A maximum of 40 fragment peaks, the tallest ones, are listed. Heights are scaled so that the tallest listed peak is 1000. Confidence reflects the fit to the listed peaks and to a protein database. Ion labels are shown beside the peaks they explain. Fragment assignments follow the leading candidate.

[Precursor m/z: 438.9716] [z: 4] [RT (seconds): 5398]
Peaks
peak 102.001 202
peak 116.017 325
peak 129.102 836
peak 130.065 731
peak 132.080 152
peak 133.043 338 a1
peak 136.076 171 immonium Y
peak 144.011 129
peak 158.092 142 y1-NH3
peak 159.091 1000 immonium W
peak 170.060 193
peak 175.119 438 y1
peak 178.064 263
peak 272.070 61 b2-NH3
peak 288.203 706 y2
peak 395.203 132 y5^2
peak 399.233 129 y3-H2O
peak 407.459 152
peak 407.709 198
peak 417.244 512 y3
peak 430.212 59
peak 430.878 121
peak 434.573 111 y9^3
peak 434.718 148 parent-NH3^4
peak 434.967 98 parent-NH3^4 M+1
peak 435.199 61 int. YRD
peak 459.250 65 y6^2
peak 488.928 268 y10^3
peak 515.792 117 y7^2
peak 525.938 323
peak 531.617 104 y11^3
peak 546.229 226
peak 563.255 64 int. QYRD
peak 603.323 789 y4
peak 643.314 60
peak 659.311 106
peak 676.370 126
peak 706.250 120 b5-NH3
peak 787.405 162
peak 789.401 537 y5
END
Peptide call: C(+57.02)QYRDLKWWELR
Conf.: high
PTMs: carbamidomethylation on C1
Calculated mass: 1751.8566 Da
Mass error: +0.4 ppm
Bond coverage: 10 of 11
Taxon: Homo sapiens
Order not fixed by the main ion series: R4-D5

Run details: In terms of species, the sample is from Homo sapiens. Proteins were proteolysed with trypsin. Fragmentation mode: HCD.